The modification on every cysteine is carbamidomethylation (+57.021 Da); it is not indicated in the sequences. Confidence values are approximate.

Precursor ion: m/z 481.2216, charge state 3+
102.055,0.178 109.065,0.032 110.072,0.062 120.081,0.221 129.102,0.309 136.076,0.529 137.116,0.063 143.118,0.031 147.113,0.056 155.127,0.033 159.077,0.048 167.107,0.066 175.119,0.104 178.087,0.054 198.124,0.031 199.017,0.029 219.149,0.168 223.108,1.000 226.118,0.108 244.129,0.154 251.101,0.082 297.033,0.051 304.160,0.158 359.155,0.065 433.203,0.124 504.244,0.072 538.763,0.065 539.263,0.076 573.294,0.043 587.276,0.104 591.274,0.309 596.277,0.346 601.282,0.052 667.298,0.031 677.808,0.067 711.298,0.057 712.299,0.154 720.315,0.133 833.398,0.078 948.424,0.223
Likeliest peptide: SYN(deam)KDLESAEER
Certainty: 99%
Other candidates: n/a
Calculated monoisotopic mass: 1440.6369 Da
Bond coverage: 11 of 11
Source protein: 26S proteasome non-ATPase regulatory subunit 3 (PSMD3, O43242)
Residues: 500-511
Organism: Homo sapiens
Observed mass: 1440.643 Da
Fragment ions: immonium E at 102.055 | immonium Y at 136.076 | int(SA) at 159.077 | y1 at 175.119 | a2 at 223.108 | int(N(deam)K) at 244.129 | b2 at 251.101 | y2 at 304.160 | int(N(deam)KD) at 359.155 | y3 at 433.203 | y4 at 504.244 | y9++ at 538.763 | y9++ isotope at 539.263 | y10-H2O++ at 587.276 | y5 at 591.274 | y10++ at 596.277 | y11++ at 677.808 | y6 at 720.315 | y7 at 833.398 | y8 at 948.424

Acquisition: The sample analysed here came from Homo sapiens. Experimental condition: material: prostate tissue (FFPE); method: Super-SILAC spike-in, Q Exactive; extract: whole cell protein extract, FASP, SAX fractionated. The proteins underwent trypsin digestion. The data were collected using HCD fragmentation.